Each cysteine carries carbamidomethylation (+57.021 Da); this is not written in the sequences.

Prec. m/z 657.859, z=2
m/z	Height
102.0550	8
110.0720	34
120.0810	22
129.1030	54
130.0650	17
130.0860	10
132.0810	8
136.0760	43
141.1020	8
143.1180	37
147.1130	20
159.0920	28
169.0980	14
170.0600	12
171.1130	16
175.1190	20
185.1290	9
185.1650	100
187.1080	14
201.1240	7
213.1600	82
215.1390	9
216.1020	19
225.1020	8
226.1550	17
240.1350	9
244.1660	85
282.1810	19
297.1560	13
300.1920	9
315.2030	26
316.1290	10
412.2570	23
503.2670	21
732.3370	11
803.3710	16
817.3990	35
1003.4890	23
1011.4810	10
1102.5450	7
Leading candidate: VLVSLANDGMAPK, probability 99%
Modified residues: none
Matched intensity: 59%
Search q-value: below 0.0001
Protein match: Arginine transporter (pmb, Q7S8G5)
Residues: 306-318
Taxon: Neurospora crassa
Order not shown by the fragments: V1-L2, S4-L5, N7-D8, G9-M10
Ion assignments: {"129.1030": "y1-H2O", "130.0860": "y1-NH3", "141.1020": "AP-CO internal", "147.1130": "y1", "169.0980": "AP internal", "185.1290": "LA internal", "185.1650": "a2", "187.1080": "VS internal", "201.1240": "SL internal", "213.1600": "b2", "226.1550": "y2-H2O", "244.1660": "y2", "282.1810": "LVS-H2O internal", "300.1920": "LVS internal", "315.2030": "y3", "503.2670": "y5", "732.3370": "y7", "803.3710": "y8", "1003.4890": "y10"}

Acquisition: The sample was prepared from Neurospora crassa. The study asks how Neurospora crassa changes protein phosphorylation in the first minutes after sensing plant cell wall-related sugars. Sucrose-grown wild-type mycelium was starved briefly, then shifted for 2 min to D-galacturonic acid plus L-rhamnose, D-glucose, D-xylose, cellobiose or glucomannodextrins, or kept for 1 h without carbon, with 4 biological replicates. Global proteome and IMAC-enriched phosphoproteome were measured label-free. The sample: strain: FGSC 2489; genotype: wild type; medium: Vogel's salts, pre-grown on 2% sucrose; treatment: D-galacturonic acid + L-rhamnose; dose: 1 mM each; time: 2 minute. The digest was prepared with trypsin. MS used: Q Exactive.